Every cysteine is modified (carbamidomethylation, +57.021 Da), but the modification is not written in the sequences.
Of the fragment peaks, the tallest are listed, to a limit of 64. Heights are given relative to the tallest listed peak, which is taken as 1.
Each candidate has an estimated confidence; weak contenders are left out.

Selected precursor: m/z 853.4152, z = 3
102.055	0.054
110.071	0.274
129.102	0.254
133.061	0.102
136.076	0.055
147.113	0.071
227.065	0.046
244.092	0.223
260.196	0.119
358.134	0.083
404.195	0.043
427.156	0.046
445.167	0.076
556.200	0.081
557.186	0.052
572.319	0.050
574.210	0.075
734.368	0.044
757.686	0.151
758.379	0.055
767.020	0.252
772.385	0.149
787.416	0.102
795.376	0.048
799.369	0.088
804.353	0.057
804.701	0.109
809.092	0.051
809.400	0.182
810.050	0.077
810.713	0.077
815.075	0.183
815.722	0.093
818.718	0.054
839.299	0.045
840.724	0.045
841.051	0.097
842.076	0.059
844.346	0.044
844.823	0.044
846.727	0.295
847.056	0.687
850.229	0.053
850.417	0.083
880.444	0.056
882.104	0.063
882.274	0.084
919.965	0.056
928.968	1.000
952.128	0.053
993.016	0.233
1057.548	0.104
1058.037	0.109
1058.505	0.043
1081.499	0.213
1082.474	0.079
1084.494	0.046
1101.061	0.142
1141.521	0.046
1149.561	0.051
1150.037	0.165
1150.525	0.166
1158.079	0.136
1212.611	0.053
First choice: DQNSEKPGEVYVPRDENFGHLK
Chance of being right: 99%
Other possibilities: nothing close
Mods: none
Molecular formula: C111H168N32O38
Monoisotopic mass: 2557.2197 Da
Precursor mass error: +1.6 ppm
Stretches of unproven order: G8-E9, Y11-V12, P13-G19
Interpreted peaks: [(147.11, "y1 +K"), (260.20, "y2 +L"), (1212.61, "y10"), (787.42, "y13 2+ +VYV"), (880.44, "y15 2+ +GE"), (928.97, "y16 2+ +P"), (993.02, "y17 2+ +K"), (1057.55, "y18 2+ +E"), (1101.06, "y19 2+ +S"), (734.37, "y19 3+"), (1158.08, "y20 2+ +N"), (772.39, "y20 3+"), (815.08, "y21 3+ +Q"), (244.09, "b2 +DQ"), (358.13, "b3 +N"), (445.17, "b4 +S"), (574.21, "b5 +E"), (799.37, "b7 +KP"), (1084.49, "b10 +GEV"), (1081.50, "b19 2+"), (1150.04, "b20 2+ +H"), (129.10, "y1-H2O"), (919.97, "y16-H2O 2+"), (1149.56, "y20-NH3 2+"), (227.07, "b2-NH3"), (427.16, "b4-H2O"), (556.20, "b5-H2O"), (557.19, "b5-NH3"), (1141.52, "b20-NH3 2+"), (102.06, "imm. E"), (110.07, "imm. H"), (136.08, "imm. Y")]

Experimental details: Experimental condition: material: tempeh; extract: SDS lysate, S-Trap tryptic peptides. The sample was digested using trypsin. Fragmentation was carried out by HCD, with Orbitrap Exploris 480 as the instrument.